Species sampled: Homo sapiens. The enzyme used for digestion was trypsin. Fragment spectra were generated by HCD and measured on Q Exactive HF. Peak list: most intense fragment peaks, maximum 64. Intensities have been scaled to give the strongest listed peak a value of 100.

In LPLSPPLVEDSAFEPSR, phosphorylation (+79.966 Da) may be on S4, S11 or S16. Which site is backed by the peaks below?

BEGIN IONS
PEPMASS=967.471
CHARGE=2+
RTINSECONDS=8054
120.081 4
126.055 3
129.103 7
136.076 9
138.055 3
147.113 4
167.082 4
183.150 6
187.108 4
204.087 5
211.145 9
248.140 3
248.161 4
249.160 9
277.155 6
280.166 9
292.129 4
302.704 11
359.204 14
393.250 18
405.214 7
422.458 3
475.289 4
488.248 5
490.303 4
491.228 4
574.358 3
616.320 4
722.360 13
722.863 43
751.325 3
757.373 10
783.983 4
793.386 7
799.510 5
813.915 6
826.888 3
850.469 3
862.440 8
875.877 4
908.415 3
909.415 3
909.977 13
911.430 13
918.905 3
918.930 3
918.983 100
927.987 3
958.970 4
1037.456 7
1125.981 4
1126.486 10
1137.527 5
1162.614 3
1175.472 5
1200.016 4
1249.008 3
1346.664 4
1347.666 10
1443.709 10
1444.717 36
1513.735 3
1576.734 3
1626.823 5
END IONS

Localized to S4: LPLS[+79.9663]PPLVEDSAFEPSR. Ion(s) y13^2+ at 722.360, y9 at 1037.456 and y13 at 1443.709: match for S4, no match for S11. Putting the modification on S4 matches y3 at 359.204, y13^2+ at 722.360 and y13 at 1443.709; putting it on S16 does not.

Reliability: very high, 99%
Identified fragments: 359.204: y3, 488.248: y4, 793.386: y7, 908.415: y8, 1037.456: y9, 1346.664: y12, 1443.709: y13, 722.360: y13^2+, 211.145: b2, 491.228: b4, 393.250: b4-H3PO4, 490.303: b5-H3PO4, 799.510: b8-H3PO4, 183.150: a2, 120.081: Imm-F, 909.415: y8 isotope